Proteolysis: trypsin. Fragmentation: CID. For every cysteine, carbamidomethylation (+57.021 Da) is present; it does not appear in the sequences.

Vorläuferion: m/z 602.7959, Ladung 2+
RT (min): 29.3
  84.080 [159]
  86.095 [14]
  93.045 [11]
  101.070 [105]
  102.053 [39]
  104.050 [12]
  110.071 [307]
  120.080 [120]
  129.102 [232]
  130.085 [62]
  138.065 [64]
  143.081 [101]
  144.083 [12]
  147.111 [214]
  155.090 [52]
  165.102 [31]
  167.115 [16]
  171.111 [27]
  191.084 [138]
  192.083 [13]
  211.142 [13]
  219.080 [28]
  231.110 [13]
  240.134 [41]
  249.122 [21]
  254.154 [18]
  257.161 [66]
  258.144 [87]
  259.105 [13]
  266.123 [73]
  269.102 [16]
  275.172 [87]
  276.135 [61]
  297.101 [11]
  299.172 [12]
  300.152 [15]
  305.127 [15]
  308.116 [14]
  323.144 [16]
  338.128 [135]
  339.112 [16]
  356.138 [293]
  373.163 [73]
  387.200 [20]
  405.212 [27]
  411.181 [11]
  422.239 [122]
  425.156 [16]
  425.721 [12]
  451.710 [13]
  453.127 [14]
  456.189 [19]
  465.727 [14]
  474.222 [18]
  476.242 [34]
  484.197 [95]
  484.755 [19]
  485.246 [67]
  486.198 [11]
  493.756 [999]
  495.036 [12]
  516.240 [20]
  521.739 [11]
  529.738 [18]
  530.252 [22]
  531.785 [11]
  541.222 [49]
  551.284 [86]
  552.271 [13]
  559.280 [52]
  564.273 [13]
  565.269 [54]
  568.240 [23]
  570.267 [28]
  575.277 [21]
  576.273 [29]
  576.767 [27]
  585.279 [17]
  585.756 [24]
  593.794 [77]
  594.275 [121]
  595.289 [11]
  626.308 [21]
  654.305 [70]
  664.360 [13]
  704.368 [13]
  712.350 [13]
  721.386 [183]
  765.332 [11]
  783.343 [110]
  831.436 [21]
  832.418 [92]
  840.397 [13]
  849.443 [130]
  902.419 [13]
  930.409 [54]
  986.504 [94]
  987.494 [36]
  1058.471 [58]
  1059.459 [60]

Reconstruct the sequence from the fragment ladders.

Neutral mass 1203.577 Da (precursor m/z 602.7959, 2+).

y series read C-terminus first; origin at water plus a proton (19.018):
y1 147.111: +128.093 = K
y2 275.172: +128.061 = Q
y3 422.239: +147.067 = F
y4 551.284: +129.045 = E
y5 664.360: +113.076 = L/I
y6 721.386: +57.026 = G
y7 849.443: +128.057 = Q
y8 986.504: +137.061 = H
Step from the final y ion to the whole peptide (MH+): 218.08 = maybe A + M(+15.99), or M + S; order not shown

With a proton (1.007) as the starting point, the b ladder from the N-terminus reads:
b2 219.080: +218.073 = maybe A + M(+15.99), or M + S; order not shown
b3 356.138: +137.058 = H
b4 484.197: +128.059 = Q
b5 541.222: +57.025 = G
b6 654.305: +113.083 = L/I
b7 783.343: +129.038 = E
b8 930.409: +147.066 = F
b9 1058.471: +128.062 = Q
The gap from the last b ion to the whole peptide (MH+, less water) is 128.10, which corresponds to K

Partial sequence: [218.073 Da]HQGLEFQK. Any L could be I.

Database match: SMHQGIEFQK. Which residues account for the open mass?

SM weighs 218.073, for the gap of 218.073.
The whole peptide comes to 1203.571 Da, against 1203.577 measured.

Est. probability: 0.99
Assignments:
84.080  imm K-NH3
86.095  imm L/I
101.070  imm Q
102.053  imm E
104.050  imm M
110.071  imm H
120.080  imm F
129.102  y1-H2O
130.085  y1-NH3
147.111  y1
171.111  int GI
191.084  a2
219.080  b2
257.161  y2-H2O
258.144  y2-NH3
266.123  int HQ
275.172  y2
276.135  int FQ
299.172  int QGI
323.144  int HQG
338.128  b3-H2O
356.138  b3
405.212  y3-NH3
422.239  y3
484.197  b4
484.755  y8-H2O 2+
485.246  y8-NH3 2+
493.756  y8 2+
529.738  b9 2+
541.222  b5
551.284  y4
559.280  y9 2+
593.794  parent-H2O 2+
594.275  parent-NH3 2+
626.308  a6
654.305  b6
664.360  y5
704.368  y6-NH3
721.386  y6
765.332  b7-H2O
783.343  b7
831.436  y7-H2O
832.418  y7-NH3
849.443  y7
902.419  a8
930.409  b8
986.504  y8
1058.471  b9